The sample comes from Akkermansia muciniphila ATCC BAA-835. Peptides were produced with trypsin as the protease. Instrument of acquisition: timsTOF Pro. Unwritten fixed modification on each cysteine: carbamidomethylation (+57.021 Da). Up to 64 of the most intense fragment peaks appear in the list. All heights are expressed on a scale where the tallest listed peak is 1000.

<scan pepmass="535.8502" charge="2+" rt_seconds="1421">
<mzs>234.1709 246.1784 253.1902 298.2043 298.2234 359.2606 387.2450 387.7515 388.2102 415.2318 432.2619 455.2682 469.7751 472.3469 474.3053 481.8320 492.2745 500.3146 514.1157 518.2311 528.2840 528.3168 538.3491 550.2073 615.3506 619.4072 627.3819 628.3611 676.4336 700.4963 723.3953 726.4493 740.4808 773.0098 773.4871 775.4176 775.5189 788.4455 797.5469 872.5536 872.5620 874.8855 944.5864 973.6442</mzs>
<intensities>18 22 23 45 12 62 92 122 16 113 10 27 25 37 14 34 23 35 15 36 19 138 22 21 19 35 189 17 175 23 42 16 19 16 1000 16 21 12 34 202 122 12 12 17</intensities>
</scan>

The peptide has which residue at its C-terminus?
K (lysine).

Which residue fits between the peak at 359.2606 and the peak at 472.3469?
The gap amounts to 113.0863; the matching residue is leucine or isoleucine (L/I) at residue mass 113.0841.

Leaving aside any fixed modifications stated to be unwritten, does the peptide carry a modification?
No, none to report.

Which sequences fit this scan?
VVVPGFLLVK - 0.99

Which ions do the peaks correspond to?
773.4871 is y7, 627.3819 is int(PGFLLV), 676.4336 is y6, 528.3168 is int(PGFLL), 872.5620 is y8, 415.2318 is int(PGFL), 387.2450 is y7++, 359.2606 is y3, 298.2043 is b3, 472.3469 is y4, 619.4072 is y5, 246.1784 is y2